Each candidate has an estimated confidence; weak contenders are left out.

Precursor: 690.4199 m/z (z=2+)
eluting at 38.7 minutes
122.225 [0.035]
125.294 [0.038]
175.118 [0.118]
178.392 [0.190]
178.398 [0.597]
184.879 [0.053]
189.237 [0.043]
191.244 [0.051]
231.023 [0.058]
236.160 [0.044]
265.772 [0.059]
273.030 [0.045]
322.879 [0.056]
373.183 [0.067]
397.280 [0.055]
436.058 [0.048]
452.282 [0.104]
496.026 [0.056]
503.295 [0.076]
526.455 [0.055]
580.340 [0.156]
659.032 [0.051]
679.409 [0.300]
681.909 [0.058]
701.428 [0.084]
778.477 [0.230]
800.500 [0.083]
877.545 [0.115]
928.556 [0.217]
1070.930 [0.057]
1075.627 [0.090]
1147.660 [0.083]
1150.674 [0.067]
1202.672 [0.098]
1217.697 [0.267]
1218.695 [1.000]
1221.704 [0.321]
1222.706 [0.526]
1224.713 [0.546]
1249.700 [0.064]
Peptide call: [+304.2071]-FQVVVLNTR [99%]
Mods: a TMTpro tag on the N-terminus
Elemental formula: C57[13C]7H107N15[15N]2O16
Intensity explained: 26%
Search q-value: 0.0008
From protein: Medium-chain fatty acid ethyl ester synthase/esterase 2 (EHT1, P38295)
Protein positions: 196-204
Species: Saccharomyces cerevisiae
Precursor neutral mass: 1378.825 Da
Order not shown by the fragments: L6-T8
Annotation:
122.225 [0.035] "?"
125.294 [0.038] "?"
175.118 [0.118] "y1"
178.392 [0.190] "?"
178.398 [0.597] "?"
184.879 [0.053] "?"
189.237 [0.043] "?"
191.244 [0.051] "?"
231.023 [0.058] "?"
236.160 [0.044] "?"
265.772 [0.059] "?"
273.030 [0.045] "?"
322.879 [0.056] "?"
373.183 [0.067] "y3-17"
397.280 [0.055] "?"
436.058 [0.048] "?"
452.282 [0.104] "b1"
496.026 [0.056] "?"
503.295 [0.076] "y4"
526.455 [0.055] "?"
580.340 [0.156] "b2"
659.032 [0.051] "?"
679.409 [0.300] "b3"
681.909 [0.058] "prec-17(2+)"
701.428 [0.084] "y6"
778.477 [0.230] "b4"
800.500 [0.083] "y7"
877.545 [0.115] "b5"
928.556 [0.217] "y8"
1070.930 [0.057] "?"
1075.627 [0.090] "?"
1147.660 [0.083] "?"
1150.674 [0.067] "?"
1202.672 [0.098] "?"
1217.697 [0.267] "?"
1218.695 [1.000] "?"
1221.704 [0.321] "?"
1222.706 [0.526] "?"
1224.713 [0.546] "?"
1249.700 [0.064] "?"

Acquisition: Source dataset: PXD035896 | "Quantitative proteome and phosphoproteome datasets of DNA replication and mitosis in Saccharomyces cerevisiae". This sample is of Saccharomyces cerevisiae origin. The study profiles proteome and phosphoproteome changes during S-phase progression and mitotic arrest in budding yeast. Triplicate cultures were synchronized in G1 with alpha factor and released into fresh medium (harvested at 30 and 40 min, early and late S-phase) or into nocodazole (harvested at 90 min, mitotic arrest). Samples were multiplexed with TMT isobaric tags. Cells harvested by centrifugation, rinsed with 20% TCA, digested, TMT-labelled and multiplexed; proteome and phosphopeptide-enriched fractions analysed on Orbitrap Fusion Lumos and Orbitrap Eclipse. The sample: strain: W303; material: cells; genotype: wild type; medium: YEPD (yeast extract, peptone, glucose); method: TMT isobaric labelling. Cleaved with trypsin. Fragmentation was done with HCD.